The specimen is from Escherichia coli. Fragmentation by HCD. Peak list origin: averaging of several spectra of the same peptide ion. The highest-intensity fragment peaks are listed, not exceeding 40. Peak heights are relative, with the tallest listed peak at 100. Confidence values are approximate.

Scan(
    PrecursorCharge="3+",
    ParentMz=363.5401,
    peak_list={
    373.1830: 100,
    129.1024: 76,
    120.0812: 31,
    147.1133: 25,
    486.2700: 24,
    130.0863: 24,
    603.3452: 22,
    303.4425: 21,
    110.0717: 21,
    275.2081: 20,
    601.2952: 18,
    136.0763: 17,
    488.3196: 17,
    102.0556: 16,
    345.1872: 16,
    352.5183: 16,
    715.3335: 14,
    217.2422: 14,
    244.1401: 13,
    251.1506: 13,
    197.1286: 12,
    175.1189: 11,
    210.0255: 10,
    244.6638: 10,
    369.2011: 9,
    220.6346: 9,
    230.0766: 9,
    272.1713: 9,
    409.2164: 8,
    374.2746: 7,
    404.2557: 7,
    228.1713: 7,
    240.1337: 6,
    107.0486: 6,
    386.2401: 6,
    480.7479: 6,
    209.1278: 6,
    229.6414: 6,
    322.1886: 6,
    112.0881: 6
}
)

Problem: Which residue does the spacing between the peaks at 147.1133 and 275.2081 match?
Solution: The difference is 128.0948, which corresponds to lysine (K), residue mass 128.0950.

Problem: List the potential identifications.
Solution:
1) RSEIDNVKK (99%)

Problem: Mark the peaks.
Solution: [(102.06, "imm(E)"), (112.09, "imm(R-NH3)"), (129.10, "y1-H2O"), (130.09, "y1-NH3"), (147.11, "y1"), (228.17, "int. VK"), (230.08, "int. DN"), (244.14, "b2"), (244.66, "y4(2+)"), (275.21, "y2"), (345.19, "a3"), (373.18, "b3"), (374.27, "y3"), (486.27, "b4"), (488.32, "y4"), (601.30, "b5"), (603.35, "y5"), (715.33, "b6")]

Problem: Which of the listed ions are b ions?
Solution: b2, b3, b4, b5 and b6.